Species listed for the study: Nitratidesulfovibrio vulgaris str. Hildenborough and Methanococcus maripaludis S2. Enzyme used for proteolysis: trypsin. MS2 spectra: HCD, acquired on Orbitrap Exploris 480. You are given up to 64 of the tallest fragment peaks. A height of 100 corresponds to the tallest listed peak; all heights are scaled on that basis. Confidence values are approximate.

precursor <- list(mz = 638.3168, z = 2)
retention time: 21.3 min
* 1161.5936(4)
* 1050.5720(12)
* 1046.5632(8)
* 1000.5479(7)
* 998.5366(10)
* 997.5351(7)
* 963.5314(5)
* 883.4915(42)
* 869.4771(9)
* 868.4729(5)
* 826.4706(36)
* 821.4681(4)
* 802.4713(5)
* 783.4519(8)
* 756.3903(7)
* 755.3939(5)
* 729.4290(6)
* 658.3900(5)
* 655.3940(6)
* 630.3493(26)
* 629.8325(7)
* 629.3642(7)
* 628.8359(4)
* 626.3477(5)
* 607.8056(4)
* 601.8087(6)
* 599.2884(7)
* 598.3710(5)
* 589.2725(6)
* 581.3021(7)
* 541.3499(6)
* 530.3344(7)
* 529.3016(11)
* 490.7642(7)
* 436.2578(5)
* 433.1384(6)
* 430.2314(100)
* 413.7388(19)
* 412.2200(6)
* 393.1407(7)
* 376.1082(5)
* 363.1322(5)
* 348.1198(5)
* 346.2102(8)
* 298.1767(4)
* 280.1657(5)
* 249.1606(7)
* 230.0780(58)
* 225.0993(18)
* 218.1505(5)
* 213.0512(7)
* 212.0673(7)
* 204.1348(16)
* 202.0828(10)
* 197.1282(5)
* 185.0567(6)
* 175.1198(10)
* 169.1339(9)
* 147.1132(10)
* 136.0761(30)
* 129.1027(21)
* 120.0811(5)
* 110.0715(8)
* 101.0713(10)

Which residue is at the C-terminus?
The residue is lysine (K).

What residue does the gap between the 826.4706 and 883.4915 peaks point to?
A gap of 57.0209 fits glycine (G), residue mass 57.0215.

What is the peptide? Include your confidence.
DNYGPVTVPEGK (0.99)

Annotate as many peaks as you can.
y1 at 147.1132, y2 at 204.1348, y4 at 430.2314, y5 at 529.3016, y6 at 630.3493, y8 at 826.4706, y8^2+ at 413.7388, y9 at 883.4915, y10 at 1046.5632, b2 at 230.0780, b3 at 393.1407, y1-H2O at 129.1027, y4-H2O at 412.2200, b2-H2O at 212.0673, b2-NH3 at 213.0512, b4-NH3 at 433.1384, a2 at 202.0828, internal PV-CO at 169.1339, internal PV at 197.1282, internal PVT-H2O at 280.1657, internal PVT at 298.1767, imm Y at 136.0761

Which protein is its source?
Signal peptidase I (lepB, Q72E75, Nitratidesulfovibrio vulgaris), residues 136 to 147.

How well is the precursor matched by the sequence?
Taking 638.3144 as the calculated m/z, the error equals +3.7 ppm.

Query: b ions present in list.
b2 and b3.